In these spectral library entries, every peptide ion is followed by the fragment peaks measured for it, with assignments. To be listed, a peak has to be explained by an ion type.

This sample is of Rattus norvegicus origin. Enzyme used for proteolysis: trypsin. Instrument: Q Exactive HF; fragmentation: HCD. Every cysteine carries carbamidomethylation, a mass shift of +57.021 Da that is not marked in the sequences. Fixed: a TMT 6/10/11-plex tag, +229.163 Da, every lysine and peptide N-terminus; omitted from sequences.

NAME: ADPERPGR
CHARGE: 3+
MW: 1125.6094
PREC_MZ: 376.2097
Ion m/z | norm. int. | label
:--- | :--- | :---
356.20 | 100 | y6(2+)
416.23 | 81 | b2
230.17 | 16 | cleaved tag
329.19 | 15 | y3
175.12 | 11 | y1
347.68 | 11 | y6-NH3(2+)
243.15 | 9 | y4(2+)
301.21 | 7 | b1
112.09 | 6 | imm R-NH3
597.31 | 4 | y5-NH3
165.10 | 3 | y3(2+)
468.27 | 3 | y4-NH3
199.11 | 2 | int. PE-CO
273.21 | 2 | a1
513.29 | 2 | b3
102.06 | 2 | imm E
158.09 | 2 | y1-NH3
227.10 | 2 | int. PE
537.28 | 2 | int. PERPG
642.33 | 2 | b4
312.17 | 2 | y3-NH3
Chance of being right: 98%

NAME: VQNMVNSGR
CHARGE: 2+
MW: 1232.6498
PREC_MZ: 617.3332
Ion m/z | norm. int. | label
:--- | :--- | :---
230.17 | 100 | cleaved tag
175.12 | 80 | y1
702.37 | 51 | b4
905.42 | 34 | y8
329.24 | 28 | b1
608.82 | 27 | precursor-NH3(2+)
301.24 | 23 | a1
158.09 | 23 | y1-NH3
801.45 | 22 | b5
571.33 | 20 | b3
608.32 | 14 | precursor-H2O(2+)
112.09 | 13 | imm R-NH3
915.49 | 13 | b6
457.30 | 11 | b2
777.37 | 10 | y7
416.19 | 10 | y4-NH3
302.14 | 9 | y3-NH3
Chance of being right: 99%

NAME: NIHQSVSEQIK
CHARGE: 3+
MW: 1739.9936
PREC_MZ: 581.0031
Ion m/z | norm. int. | label
:--- | :--- | :---
376.28 | 100 | y1
833.49 | 79 | y5
594.36 | 63 | b3
405.23 | 60 | b5(2+)
396.22 | 55 | b5-H2O(2+)
361.71 | 52 | b4(2+)
489.36 | 51 | y2
457.30 | 40 | b2
110.07 | 38 | imm H
230.17 | 30 | cleaved tag
617.42 | 30 | y3
101.07 | 28 | imm Q
746.46 | 22 | y4
445.76 | 22 | b6-H2O(2+)
1019.59 | 20 | y7
344.21 | 17 | b1
297.68 | 17 | b3(2+)
932.56 | 16 | y6
489.27 | 16 | b7-H2O(2+)
626.83 | 14 | b9(2+)
454.76 | 13 | b6(2+)
816.47 | 11 | y5-NH3
600.39 | 10 | y3-NH3
566.36 | 9 | a3
217.08 | 8 | int. SE
Chance of being right: 90%

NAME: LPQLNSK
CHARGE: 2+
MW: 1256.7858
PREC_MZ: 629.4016
Ion m/z | norm. int. | label
:--- | :--- | :---
230.17 | 100 | cleaved tag
343.25 | 80 | b1
915.55 | 79 | y6
315.26 | 38 | a1
376.28 | 29 | y1
458.28 | 15 | y6(2+)
577.35 | 15 | y3
673.41 | 13 | y4-NH3
463.31 | 9 | y2
101.07 | 8 | imm Q
Chance of being right: 85%

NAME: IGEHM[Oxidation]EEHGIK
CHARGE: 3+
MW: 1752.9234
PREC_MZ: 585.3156
Ion m/z | norm. int. | label
:--- | :--- | :---
563.98 | 100 | precursor-CH4SO(3+)
546.38 | 81 | y3
110.07 | 54 | imm H
376.28 | 53 | y1
230.17 | 38 | cleaved tag
342.22 | 32 | y4(2+)
683.44 | 27 | y4
529.32 | 20 | b3
471.73 | 16 | b6(2+)
333.69 | 16 | b4(2+)
489.36 | 15 | y2
536.26 | 15 | b7(2+)
666.38 | 15 | b4
1007.50 | 15 | b7-CH4SO
638.38 | 13 | a4
923.51 | 12 | y6-H2O
878.46 | 10 | b6-CH4SO
579.31 | 10 | precursor-H2O(3+)
Chance of being right: 99%